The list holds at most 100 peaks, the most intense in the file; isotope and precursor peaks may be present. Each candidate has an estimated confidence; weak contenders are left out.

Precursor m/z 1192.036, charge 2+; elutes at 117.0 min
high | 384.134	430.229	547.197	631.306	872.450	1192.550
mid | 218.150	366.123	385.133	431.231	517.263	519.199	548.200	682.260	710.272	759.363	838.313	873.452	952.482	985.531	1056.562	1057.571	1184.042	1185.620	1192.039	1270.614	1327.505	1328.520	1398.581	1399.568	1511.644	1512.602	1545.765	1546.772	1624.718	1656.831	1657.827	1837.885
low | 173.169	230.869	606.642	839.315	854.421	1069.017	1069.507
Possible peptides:
1) DMHYYQSC[+57.0215]LEAILQNSPDAK | almost certain
Bonds covered: 13 of 19 | Precursor neutral mass: 2382.057 Da
Peak identities:
mz,ion
384.134,b3
1192.550,precursor 2+ iso1
547.197,b4
872.450,y8
430.229,y4
631.306,y6
218.150,y2
1545.765,y14
1192.039,precursor 2+
1056.562,y10
838.313,b6
1511.644,b12
517.263,y5
1327.505,b10
873.452,y8 iso1
548.200,b4 iso1
519.199,a4
759.363,y7
366.123,b3-H2O
1624.718,b13
1185.620,y11
1057.571,y10 iso1
1546.772,y14 iso1
985.531,y9
431.231,y4 iso1
1069.017,y18 2+
839.315,b6 iso1

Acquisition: Species: Homo sapiens. The sample: material: retinal pigment epithelium, organelle-enriched fraction; clinical group: early AMD (Minnesota Grading System stage 2). Protease used: trypsin. Instrument for these spectra: Orbitrap Fusion Lumos.